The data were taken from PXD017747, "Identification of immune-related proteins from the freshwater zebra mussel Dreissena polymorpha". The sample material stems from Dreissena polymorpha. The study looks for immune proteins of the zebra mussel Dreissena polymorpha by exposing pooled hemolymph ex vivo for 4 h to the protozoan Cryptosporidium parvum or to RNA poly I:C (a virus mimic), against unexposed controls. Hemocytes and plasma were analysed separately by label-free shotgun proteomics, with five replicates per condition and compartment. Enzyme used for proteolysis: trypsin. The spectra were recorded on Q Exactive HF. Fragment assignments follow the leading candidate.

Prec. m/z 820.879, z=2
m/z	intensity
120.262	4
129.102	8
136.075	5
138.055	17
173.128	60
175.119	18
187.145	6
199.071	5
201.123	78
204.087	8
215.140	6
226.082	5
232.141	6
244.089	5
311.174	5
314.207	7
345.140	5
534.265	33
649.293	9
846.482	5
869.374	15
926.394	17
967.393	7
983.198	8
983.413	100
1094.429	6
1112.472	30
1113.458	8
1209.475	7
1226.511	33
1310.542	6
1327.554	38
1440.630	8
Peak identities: y1 +R 175.119; y2 +G 232.141; y5 +SNT 534.265; y6 +D 649.293; y8 +GY 869.374; y9 +G 926.394; y10 +G 983.413; y11 +E 1112.472; y12 +N 1226.511; y13 +T 1327.554; y14 +L 1440.630; b2 +TV 201.123; b3 +L 314.207; y11-H2O 1094.429; y12-NH3 1209.475; y13-NH3 1310.542; a2 173.128; internal LT-CO 187.145; internal LT 215.140; internal TNE 345.140; Y immonium 136.075
Possible identities: {"TVLTNEGGGYDSNTGR": "confident, 99%"}
PTMs: none; Formula: C66H105N21O28; Share of listed intensity explained: 85%; Protein: C1q domain-containing protein (DPMN_144285, A0A9D4GEL6); Location: 23-38; Species: Dreissena polymorpha; Measured neutral mass: 1639.743 Da; Order not fixed by the main ion series: T1-V2, G9-Y10, S12-T14